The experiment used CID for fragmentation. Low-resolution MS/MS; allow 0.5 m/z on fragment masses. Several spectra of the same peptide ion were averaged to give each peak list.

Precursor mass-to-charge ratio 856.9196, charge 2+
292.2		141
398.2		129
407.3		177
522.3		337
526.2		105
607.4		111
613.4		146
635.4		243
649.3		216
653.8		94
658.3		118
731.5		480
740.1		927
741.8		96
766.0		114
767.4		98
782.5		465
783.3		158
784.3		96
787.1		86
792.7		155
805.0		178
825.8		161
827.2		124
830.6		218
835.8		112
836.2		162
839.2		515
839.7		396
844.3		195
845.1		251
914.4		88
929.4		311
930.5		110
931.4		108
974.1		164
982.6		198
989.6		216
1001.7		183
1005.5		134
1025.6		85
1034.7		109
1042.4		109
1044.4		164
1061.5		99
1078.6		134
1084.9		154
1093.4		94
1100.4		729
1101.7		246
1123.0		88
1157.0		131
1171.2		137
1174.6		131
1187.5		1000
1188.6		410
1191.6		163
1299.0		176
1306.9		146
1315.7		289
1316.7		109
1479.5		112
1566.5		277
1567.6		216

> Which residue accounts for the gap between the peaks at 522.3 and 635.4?
The residue matching the gap of 113.1 is leucine or isoleucine (L/I), residue mass 113.1.

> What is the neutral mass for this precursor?
In daltons, 1711.825, from (m/z − 1.00728) × 2.

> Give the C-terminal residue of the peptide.
Lysine, i.e. K.

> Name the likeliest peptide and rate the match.
SFYQSGNFFLDFLK, confident

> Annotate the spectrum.
* 1187.5 = y10
* 740.1 = y12(2+)
* 1100.4 = y9
* 782.5 = y6
* 1188.6 = y10 M+1
* 522.3 = y4
* 929.4 = y7
* 1315.7 = y11
* 635.4 = y5
* 407.3 = y3
* 1191.6 = b10
* 613.4 = b5
* 1078.6 = b9
* 1174.6 = b10-NH3
* 398.2 = b3
* 658.3 = y11(2+)
* 930.5 = y7 M+1
* 1316.7 = y11 M+1
* 526.2 = b4
* 1061.5 = b9-NH3
* 767.4 = b7-NH3
* 914.4 = b8-NH3
* 1025.6 = y8-H2O

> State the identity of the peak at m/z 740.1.
m/z 740.1 corresponds to y12(2+), i.e. the last 12 residues (YQSGNFFLDFLK), charge 2+.